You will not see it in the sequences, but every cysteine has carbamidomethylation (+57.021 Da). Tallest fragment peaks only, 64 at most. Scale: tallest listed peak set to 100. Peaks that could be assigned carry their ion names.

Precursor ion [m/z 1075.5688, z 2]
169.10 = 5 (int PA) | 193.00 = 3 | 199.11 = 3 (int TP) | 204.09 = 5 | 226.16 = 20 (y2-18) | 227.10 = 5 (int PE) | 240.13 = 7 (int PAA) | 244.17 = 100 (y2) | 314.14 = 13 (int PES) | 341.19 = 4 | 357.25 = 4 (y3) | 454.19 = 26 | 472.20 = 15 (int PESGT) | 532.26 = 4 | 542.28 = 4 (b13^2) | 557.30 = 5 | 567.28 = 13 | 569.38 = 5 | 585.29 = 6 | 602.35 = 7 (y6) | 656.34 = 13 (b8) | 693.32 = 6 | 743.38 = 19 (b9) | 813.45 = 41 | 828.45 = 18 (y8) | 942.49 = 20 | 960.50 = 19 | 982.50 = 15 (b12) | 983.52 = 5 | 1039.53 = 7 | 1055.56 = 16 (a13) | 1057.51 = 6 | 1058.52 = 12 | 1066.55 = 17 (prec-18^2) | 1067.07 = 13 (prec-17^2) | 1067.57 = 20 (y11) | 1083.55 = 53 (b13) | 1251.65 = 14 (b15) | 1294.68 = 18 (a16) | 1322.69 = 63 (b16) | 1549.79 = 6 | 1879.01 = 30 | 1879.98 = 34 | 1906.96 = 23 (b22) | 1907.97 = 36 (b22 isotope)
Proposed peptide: RAASAAGASPAATPAAPESGTIPK (good)
Modified residues: none | Formula: C91H152N28O32 | Calculated mass: 2149.1127 Da | Precursor mass error: +4.8 ppm | Intensity explained: 67% | Bonds covered: 9 of 23 | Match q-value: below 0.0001 | Protein: Alkyldihydroxyacetonephosphate synthase, peroxisomal (Agps, Q8C0I1) | Position in protein: 49-72 | Protein's organism: Mus musculus | Observed mass: 2149.123 Da | Stretches of unproven order: R1-A8, P10-A12, P14-A15, P17-E18, S19-T21, P23-K24

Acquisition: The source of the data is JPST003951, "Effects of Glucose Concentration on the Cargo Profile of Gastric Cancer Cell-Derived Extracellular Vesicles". The sample comes from Mus musculus. The sample: strain: GAN-KP gastric cancer cells; material: extracellular vesicles from conditioned medium. Enzyme used for proteolysis: trypsin. Data acquired on Q Exactive.